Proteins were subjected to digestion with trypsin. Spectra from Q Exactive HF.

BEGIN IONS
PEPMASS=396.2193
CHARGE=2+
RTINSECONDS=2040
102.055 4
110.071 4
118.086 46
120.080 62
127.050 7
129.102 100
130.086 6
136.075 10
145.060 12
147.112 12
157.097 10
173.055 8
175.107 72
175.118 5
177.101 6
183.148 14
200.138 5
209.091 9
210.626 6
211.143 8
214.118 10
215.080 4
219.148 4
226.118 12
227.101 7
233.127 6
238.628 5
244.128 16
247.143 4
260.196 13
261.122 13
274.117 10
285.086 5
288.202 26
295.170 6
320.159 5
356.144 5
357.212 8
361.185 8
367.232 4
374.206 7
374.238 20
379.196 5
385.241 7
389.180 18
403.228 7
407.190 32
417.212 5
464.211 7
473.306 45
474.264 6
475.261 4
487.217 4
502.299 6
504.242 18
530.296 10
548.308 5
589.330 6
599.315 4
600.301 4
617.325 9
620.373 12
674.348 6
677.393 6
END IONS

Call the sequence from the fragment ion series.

The precursor appears at m/z 396.2193 with charge 2+; its neutral mass is 790.424 Da.

y-ion ladder, read starting at the C-terminus, from H2O plus a proton (19.018):
y1 118.086: +99.068 = V
y2 175.107: +57.021 = G
y4 385.241: +210.134 = a mass that would fit L/I + P
y5 548.308: +163.067 = Y
MH+ - last y ion: 243.12 = a mass that would fit D + K, or R + S

The b-ion series, read from the N-terminus, with a start of 1.007 (one proton):
b2 244.128: +243.121 = a mass that would fit D + K, or G + W, or R + S
b3 407.190: +163.062 = Y
b4 504.242: +97.052 = P
b5 617.325: +113.083 = L/I
b6 674.348: +57.023 = G
Last b -> MH+ - H2O (whole peptide): 99.07 = V

Result: {243.121}YPLGV, incomplete where a mass is shown. Leu and Ile weigh the same, so both are written L.

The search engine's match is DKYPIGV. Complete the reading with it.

Gap 243.121 -> DK (243.122)
Its calculated mass is 790.423 Da, and the precursor gives 790.424.

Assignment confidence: strong
Peak identities: y1 = 118.09, imm Y = 136.08, y2-H2O = 157.10, y2 = 175.11, b2-H2O = 226.12, b2-NH3 = 227.10, b2 = 244.13, y4-H2O = 367.23, int YPI = 374.21, a3 = 379.20, y4 = 385.24, b3-H2O = 389.18, b3 = 407.19, b4-NH3 = 487.22, int KYPI = 502.30, b4 = 504.24, y5 = 548.31, a5 = 589.33, b5-H2O = 599.32, b5-NH3 = 600.30, b5 = 617.33, b6 = 674.35